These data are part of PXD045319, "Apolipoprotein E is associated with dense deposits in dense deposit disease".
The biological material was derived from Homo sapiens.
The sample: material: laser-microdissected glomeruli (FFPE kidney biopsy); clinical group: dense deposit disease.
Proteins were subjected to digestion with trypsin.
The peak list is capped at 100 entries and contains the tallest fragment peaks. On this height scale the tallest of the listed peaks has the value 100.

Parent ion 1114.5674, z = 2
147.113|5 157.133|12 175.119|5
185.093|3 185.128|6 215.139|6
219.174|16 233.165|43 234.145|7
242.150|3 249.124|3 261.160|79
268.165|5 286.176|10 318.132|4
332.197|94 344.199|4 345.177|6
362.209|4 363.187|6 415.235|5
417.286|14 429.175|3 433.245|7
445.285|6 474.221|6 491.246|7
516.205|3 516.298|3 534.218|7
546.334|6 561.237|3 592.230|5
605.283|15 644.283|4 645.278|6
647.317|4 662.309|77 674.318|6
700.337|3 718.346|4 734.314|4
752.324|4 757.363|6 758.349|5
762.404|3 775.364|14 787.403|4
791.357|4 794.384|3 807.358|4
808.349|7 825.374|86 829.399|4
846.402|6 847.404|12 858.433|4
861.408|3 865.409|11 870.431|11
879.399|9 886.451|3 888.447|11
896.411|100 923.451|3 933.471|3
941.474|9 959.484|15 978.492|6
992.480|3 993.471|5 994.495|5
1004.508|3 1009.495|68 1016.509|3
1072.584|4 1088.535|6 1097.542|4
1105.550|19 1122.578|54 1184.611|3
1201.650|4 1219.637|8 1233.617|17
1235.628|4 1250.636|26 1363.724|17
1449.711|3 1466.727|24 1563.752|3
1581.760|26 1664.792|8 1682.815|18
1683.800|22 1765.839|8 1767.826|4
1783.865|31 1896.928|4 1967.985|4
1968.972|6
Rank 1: FLAITTDCLQLLAYGNQESK
Posterior probability: 50%
Also possible: FLAITTDCLQILAYGNQESK 50%
The I/L forms fit the peaks equally well.
Interpreted peaks (first sequence): {"y1+": 147.113, "y2+": 234.145, "y3+": 363.187, "y4+": 491.246, "y5+": 605.283, "y6+": 662.309, "y7+": 825.374, "y8+": 896.411, "y9+": 1009.495, "y10+": 1122.578, "y11+": 1250.636, "y12+": 1363.724, "y13+": 1466.727, "y14+": 1581.760, "y15+": 1682.815, "y16+": 1783.865, "y17+": 1896.928, "y18+": 1967.985, "b2+": 261.160, "b3+": 332.197, "b4+": 445.285, "b5+": 546.334, "b7+": 762.404, "b8+": 865.409, "b9+": 978.492, "b11+": 1219.637, "y3-H2O+": 345.177, "y4-NH3+": 474.221, "y6-NH3+": 645.278, "y7-H2O+": 807.358, "y7-NH3+": 808.349, "y11-NH3+": 1233.617, "y13-NH3+": 1449.711, "y14-H2O+": 1563.752, "y15-H2O+": 1664.792, "y16-H2O+": 1765.839, "b8-H2O+": 847.404, "b10-H2O+": 1088.535, "a2+": 233.165, "a4+": 417.286, "precursor-H2O++": 1105.550, "internal LA-CO": 157.133, "internal LA": 185.128, "internal IT": 215.139, "internal LQ": 242.150, "internal AIT-H2O": 268.165, "internal AIT": 286.176, "internal TTD": 318.132, "internal GNQE": 429.175, "y18+ isotope": 1968.972}